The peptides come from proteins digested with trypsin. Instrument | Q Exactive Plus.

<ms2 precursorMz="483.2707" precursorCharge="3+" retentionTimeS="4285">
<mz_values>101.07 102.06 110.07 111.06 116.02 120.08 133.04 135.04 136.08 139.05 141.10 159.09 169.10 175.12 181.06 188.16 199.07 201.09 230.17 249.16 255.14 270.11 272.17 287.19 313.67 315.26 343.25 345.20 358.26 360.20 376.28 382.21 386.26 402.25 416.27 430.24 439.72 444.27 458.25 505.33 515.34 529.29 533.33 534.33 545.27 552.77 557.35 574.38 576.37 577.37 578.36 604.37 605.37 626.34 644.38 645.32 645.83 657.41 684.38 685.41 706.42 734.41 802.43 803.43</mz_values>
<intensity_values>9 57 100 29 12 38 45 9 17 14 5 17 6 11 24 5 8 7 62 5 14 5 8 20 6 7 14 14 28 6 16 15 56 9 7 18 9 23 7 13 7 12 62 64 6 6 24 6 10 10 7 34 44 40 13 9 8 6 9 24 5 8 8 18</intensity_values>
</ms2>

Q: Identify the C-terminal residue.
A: Arginine (R).

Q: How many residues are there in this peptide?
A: Residues: 10.

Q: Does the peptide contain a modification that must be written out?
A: Yes, it carries a TMT 6/10/11-plex tag on the N-terminus.

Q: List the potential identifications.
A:
1) [+229.1629]-DVLQHPAWPR, 99%

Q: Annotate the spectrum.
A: immonium H 110.07, intact tag 230.17, y5 626.34, b3 557.35, b4 685.41, b2 444.27, immonium W 159.09, y2-NH3 255.14, b1 345.20, y4 529.29, y1 175.12, immonium Q 101.07, y2 272.17, y3 458.25, a2 416.27, y5^2+ 313.67, a4 657.41

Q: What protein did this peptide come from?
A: Collagen alpha-1(XVIII) chain (A0A8C0MMP1), residues 1641 to 1650; it is shared, with other genes numbering 9.

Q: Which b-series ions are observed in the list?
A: b1, b2, b3 and b4.